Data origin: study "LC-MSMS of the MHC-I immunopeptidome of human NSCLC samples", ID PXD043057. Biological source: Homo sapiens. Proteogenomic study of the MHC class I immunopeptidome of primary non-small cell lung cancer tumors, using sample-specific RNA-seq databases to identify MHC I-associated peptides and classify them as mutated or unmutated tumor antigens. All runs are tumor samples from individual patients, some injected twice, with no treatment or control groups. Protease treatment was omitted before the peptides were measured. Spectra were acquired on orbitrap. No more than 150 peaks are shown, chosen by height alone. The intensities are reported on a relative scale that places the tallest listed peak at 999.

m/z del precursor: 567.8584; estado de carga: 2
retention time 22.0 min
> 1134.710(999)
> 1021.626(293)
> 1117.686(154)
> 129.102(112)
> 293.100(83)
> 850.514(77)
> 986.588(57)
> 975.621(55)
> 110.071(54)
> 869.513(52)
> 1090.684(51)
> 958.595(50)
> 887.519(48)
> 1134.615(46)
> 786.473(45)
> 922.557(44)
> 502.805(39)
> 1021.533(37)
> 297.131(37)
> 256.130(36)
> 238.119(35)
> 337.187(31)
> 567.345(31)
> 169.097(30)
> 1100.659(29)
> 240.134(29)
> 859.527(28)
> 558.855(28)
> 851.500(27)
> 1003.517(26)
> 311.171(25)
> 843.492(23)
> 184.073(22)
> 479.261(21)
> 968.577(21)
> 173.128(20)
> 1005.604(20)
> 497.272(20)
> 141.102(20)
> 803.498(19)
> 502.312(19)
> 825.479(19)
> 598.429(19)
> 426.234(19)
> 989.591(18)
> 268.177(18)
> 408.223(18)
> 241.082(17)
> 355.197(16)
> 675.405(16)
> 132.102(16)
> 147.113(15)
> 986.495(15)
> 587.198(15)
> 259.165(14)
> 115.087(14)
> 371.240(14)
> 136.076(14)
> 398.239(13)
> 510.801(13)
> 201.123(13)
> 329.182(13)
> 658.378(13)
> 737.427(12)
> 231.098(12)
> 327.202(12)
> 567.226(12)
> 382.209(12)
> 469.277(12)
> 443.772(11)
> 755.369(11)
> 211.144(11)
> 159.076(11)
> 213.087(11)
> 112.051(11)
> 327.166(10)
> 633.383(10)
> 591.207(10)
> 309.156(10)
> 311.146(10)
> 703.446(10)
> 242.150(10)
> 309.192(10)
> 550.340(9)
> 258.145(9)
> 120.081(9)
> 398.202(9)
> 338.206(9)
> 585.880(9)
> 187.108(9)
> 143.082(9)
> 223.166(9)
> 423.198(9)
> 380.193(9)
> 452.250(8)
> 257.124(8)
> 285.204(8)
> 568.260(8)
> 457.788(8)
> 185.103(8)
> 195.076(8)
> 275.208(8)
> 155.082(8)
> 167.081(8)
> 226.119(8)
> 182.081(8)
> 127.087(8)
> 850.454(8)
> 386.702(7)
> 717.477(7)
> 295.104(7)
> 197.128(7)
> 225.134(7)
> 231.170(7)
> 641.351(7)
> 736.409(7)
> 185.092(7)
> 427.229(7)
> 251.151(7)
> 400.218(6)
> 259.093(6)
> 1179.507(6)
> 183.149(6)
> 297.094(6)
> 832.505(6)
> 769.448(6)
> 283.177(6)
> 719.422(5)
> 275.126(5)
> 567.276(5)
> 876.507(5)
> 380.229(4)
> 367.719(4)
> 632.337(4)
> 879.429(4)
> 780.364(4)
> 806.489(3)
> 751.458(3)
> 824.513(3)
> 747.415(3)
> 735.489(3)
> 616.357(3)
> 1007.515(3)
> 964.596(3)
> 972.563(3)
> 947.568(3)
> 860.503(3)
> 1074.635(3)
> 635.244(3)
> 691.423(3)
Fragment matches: 132.102 is y1, 231.170 is y2, 703.446 is y6, 850.514 is y7, 285.204 is b2, 675.405 is b5, 338.206 is b5(2+), 803.498 is b6, 502.312 is b8(2+), 832.505 is y7-18, 989.591 is y8-17, 268.177 is b2-17, 251.151 is b4-18(2+), 658.378 is b5-17, 786.473 is b6-17, 887.519 is b7-17, 443.772 is b7-18(2+), 986.588 is b8-17, 558.855 is p-18(2+), 1134.710 is p, 120.081 is imm. F
Shortlist:
1. KRFSRKTVL: 90%
Formula: C51H91N17O12; Error: -0.9 ppm; Explained intensity: 37%; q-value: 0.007; Source protein: Serine/threonine-protein kinase VRK1 (VRK1, Q99986); Taxon: Homo sapiens; Precursor neutral mass: 1133.702 Da; Residues whose order the peaks leave open: K1-R2, S4-R5